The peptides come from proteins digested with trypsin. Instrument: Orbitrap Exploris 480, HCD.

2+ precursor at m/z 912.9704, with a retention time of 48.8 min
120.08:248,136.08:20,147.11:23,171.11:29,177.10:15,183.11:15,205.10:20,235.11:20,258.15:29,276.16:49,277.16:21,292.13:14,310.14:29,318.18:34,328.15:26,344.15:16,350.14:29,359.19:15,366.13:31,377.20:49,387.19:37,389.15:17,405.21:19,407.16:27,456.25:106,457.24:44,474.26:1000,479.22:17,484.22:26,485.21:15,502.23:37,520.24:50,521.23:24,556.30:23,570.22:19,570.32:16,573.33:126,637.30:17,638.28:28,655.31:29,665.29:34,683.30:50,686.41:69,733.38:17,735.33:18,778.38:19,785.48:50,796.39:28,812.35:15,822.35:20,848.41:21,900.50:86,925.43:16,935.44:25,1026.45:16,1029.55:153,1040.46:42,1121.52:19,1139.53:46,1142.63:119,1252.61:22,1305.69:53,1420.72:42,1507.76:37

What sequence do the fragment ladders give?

The neutral mass of the precursor (m/z 912.9704, 2+) is 1823.926 Da.

For the y series, read from the C-terminus and start from water plus a proton (19.018):
y1 147.11: +128.09 = K
y2 276.16: +129.05 = E
y3 377.20: +101.04 = T
y4 474.26: +97.06 = P
y5 573.33: +99.07 = V
y6 686.41: +113.08 = L/I
y7 785.48: +99.07 = V
y8 900.50: +115.02 = D
y9 1029.55: +129.05 = E
y10 1142.63: +113.08 = L/I
y11 1305.69: +163.06 = Y
y12 1420.72: +115.03 = D
y13 1507.76: +87.04 = S
End of the y ladder to MH+: 317.17 = an open gap

Stepping through the b ions from the N-terminus, beginning from a proton (1.007):
b2 171.11: +170.10 = a gap, perhaps A + V, or G + L/I
b3 318.18: +147.07 = F
b4 405.21: +87.03 = S
b5 520.24: +115.03 = D
b6 683.30: +163.06 = Y
b7 796.39: +113.09 = L/I
b8 925.43: +129.04 = E
b9 1040.46: +115.03 = D
b10 1139.53: +99.07 = V
b11 1252.61: +113.08 = L/I

Combined: [170.10]FSDYLEDVLVPTEK. These steps give only the mass of each gap. Leu and Ile weigh the same, so both are written L.

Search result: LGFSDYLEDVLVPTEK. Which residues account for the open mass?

170.10 = LG (calculated 170.106)
Total: 1823.919 Da calculated, 1823.926 Da from the precursor.

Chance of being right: 99%
Explained peaks: 147.11: y(1) | 276.16: y(2) | 377.20: y(3) | 474.26: y(4) | 573.33: y(5) | 686.41: y(6) | 785.48: y(7) | 900.50: y(8) | 1029.55: y(9) | 1142.63: y(10) | 1305.69: y(11) | 1420.72: y(12) | 1507.76: y(13) | 171.11: b(2) | 318.18: b(3) | 405.21: b(4) | 520.24: b(5) | 683.30: b(6) | 796.39: b(7) | 925.43: b(8) | 1040.46: b(9) | 1139.53: b(10) | 1252.61: b(11) | 258.15: y(2)-H2O | 359.19: y(3)-H2O | 456.25: y(4)-H2O | 556.30: y(5)-NH3 | 502.23: b(5)-H2O | 665.29: b(6)-H2O | 778.38: b(7)-H2O | 1121.52: b(10)-H2O | 655.31: a(6) | 177.10: int. GF-CO | 205.10: int. GF | 235.11: int. FS | 277.16: int. YL | 292.13: int. GFS | 344.15: int. EDV | 350.14: int. FSD | 366.13: int. SDY | 407.16: int. GFSD | 479.22: int. SDYL | 120.08: F immonium | 136.08: Y immonium